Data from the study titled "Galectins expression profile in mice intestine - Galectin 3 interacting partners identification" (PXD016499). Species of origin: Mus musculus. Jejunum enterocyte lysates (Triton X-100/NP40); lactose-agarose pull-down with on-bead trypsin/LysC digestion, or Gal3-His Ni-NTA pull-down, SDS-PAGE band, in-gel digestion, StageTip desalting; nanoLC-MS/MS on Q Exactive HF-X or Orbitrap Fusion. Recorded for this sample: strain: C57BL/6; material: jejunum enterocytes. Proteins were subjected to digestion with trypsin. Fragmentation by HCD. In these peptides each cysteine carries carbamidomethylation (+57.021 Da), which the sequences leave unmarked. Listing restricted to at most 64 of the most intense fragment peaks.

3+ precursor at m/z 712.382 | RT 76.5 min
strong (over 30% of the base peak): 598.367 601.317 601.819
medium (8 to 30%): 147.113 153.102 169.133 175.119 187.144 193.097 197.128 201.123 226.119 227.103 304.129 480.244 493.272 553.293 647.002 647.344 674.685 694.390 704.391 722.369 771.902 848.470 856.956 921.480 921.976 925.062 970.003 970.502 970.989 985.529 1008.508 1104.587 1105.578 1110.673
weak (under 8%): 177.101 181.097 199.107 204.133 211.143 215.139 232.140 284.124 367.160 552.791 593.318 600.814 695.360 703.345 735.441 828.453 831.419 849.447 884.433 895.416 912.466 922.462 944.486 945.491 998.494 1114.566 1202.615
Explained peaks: {"y1 +K": 147.113, "y8": 848.470, "y9 +H": 985.529, "y9++": 493.272, "y10 +E": 1114.566, "y13++ +TEV": 722.369, "y14++ +V": 771.902, "y15++ +L": 828.453, "y16++ +G": 856.956, "y17++ +E": 921.480, "y18++ +P": 970.003, "y18+++": 647.002, "b2 +[+26.0157]-IG": 197.128, "b5 +PEG": 480.244, "b6 +L": 593.318, "b16++": 831.419, "y17-H2O++": 912.466, "a2": 169.133, "GPE internal": 284.124, "y17++ 13C": 921.976, "y18++ 13C": 970.502}
Rank 1: [+26.0157]-IGPEGLVTEVEHGGFLGNRK
Est. probability: 85%
Bond coverage: 11 of 19 | From protein: Pyruvate kinase PKLR (Pklr, P53657) | Taxon: Mus musculus | Neutral mass: 2134.124 Da